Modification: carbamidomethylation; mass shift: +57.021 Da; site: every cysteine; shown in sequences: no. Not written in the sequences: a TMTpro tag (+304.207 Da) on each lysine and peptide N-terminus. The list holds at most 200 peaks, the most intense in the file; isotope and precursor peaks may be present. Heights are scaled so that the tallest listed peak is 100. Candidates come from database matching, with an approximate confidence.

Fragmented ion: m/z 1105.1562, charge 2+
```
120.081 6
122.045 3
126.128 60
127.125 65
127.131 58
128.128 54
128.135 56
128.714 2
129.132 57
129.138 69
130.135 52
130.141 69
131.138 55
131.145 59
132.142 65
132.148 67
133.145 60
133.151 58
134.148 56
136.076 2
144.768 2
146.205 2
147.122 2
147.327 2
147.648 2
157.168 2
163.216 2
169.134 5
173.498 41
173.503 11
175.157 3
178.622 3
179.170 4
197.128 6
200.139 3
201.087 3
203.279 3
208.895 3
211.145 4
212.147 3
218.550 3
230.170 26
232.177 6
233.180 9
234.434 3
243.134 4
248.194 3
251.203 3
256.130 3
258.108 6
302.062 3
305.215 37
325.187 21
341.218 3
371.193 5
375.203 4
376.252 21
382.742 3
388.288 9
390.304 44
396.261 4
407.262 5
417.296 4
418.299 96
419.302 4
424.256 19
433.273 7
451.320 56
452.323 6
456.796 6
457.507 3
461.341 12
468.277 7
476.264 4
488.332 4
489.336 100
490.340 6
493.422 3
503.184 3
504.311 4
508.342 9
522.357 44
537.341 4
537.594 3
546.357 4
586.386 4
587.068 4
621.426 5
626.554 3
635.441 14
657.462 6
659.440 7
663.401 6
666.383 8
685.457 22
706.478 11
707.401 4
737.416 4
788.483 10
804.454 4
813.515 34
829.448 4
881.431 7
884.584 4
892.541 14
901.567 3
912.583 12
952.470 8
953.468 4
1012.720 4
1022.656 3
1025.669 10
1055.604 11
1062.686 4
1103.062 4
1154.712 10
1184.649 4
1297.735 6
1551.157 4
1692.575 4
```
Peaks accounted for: y1+ (451.320), y2+ (522.357), y3+ (635.441), y4+ (706.478), y6+ (892.541), y7+ (1055.604), y8+ (1184.649), y9+ (1297.735), b1+ (418.299), b2+ (489.336), b3+ (586.386), b4+ (685.457), b5+ (813.515), b6+ (912.583), b7+ (1025.669), b8+ (1154.712), a1+ (390.304), a2+ (461.341), a4+ (657.462), a6+ (884.584), internal PV-CO (169.134), internal PV (197.128), internal EA (201.087), internal LE (243.134), internal GEA (258.108), internal PVQ (325.187), internal QVL (341.218), internal GEAI (371.193), internal PVQV (424.256), internal PVQVL (537.341), internal PVQVLE (666.383), imm. Y (136.076), cleaved tag (305.215), tag reporter (126.128), tag reporter (127.125), tag reporter (127.131), tag reporter (128.128), tag reporter (128.135), tag reporter (129.132), tag reporter (129.138), tag reporter (130.135), tag reporter (130.141), tag reporter (131.138), tag reporter (131.145), tag reporter (132.142), tag reporter (132.148), tag reporter (133.145), tag reporter (133.151), tag reporter (134.148), b1+ M+1 (419.302), y1+ M+1 (452.323), b2+ M+1 (490.340)
Match: LAPVQVLEYGEAIAK
Probability correct: 99%
Competing matches: -
Precursor error: -1.7 ppm; Intensity explained: 81%; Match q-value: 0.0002; Observed mass: 2208.298 Da; Order taken from the database: G10-E11

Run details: Source species: Rattus norvegicus. Conditions of this sample: material: whole brain. Digest: trypsin. The instrument in this experiment was Orbitrap Fusion; ions were fragmented by HCD.